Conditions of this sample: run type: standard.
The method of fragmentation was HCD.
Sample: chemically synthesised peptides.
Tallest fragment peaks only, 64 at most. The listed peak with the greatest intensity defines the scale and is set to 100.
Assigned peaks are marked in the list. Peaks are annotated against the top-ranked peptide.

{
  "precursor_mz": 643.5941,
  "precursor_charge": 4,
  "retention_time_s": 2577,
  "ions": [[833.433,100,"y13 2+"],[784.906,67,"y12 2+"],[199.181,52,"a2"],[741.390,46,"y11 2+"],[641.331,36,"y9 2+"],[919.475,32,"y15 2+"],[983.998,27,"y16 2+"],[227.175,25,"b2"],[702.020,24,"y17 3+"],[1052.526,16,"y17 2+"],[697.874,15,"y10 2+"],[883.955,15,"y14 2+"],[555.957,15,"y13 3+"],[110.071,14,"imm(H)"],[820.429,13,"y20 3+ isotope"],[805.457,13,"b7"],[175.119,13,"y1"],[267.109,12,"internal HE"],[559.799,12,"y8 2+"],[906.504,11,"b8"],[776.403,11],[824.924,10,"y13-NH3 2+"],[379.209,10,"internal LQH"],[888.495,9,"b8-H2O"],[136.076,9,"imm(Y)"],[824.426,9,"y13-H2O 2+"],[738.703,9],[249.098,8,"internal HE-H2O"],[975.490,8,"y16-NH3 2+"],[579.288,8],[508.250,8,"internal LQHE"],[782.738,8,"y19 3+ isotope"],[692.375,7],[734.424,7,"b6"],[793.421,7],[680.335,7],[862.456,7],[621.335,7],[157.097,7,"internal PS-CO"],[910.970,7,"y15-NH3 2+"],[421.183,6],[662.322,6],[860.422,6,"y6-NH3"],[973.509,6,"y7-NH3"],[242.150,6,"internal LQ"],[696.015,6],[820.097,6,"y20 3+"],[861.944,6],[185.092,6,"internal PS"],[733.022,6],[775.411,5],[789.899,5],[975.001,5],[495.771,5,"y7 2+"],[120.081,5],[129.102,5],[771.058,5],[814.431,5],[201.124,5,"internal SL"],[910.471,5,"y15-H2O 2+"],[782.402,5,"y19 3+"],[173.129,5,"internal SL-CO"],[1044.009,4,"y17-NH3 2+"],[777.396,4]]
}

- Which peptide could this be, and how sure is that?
  ILLQHEATPSSLYQLC(cam)RLC(cam)IR
Certainty: 99%

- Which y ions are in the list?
  y1, y7, y8, y9, y10, y11, y12, y13, y14, y15, y16, y17, y19 and y20.